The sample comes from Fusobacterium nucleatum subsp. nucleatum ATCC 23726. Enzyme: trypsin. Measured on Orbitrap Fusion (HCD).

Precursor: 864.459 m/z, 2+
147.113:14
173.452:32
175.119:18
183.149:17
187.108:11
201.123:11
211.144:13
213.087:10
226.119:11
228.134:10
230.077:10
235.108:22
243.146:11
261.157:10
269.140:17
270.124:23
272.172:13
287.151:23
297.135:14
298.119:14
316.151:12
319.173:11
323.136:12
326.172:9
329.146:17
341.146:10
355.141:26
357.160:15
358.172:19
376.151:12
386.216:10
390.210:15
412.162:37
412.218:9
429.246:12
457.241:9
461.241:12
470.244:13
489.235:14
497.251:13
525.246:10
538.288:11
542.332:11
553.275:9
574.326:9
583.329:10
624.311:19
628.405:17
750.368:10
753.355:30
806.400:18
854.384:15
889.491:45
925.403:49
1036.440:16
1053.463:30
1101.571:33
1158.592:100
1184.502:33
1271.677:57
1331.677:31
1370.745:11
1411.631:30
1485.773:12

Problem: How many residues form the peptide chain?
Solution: Its length is 15 residues.

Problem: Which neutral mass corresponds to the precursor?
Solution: 1726.903 Da [(m/z − 1.00728) × 2].

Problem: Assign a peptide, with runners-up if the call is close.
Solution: KNDVLGPDYLNLNPR (99%)

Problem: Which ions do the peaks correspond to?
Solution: 175.12 = y1, 272.17 = y2, 386.22 = y3, 889.49 = y7, 1101.57 = y9, 1158.59 = y10, 1271.68 = y11, 1370.75 = y12, 1485.77 = y13, 243.15 = b2, 358.17 = b3, 457.24 = b4, 226.12 = b2-NH3, 341.15 = b3-NH3, 429.25 = a4, 329.15 = NDV internal, 376.15 = PDY internal, 489.24 = PDYL internal

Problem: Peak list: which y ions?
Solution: y1, y2, y3, y7, y9, y10, y11, y12 and y13.

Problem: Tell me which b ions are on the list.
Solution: b2, b3 and b4.

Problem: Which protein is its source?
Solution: DUF4367 domain-containing protein (HMPREF0397_0605, D5RBM0), residues 71 to 85.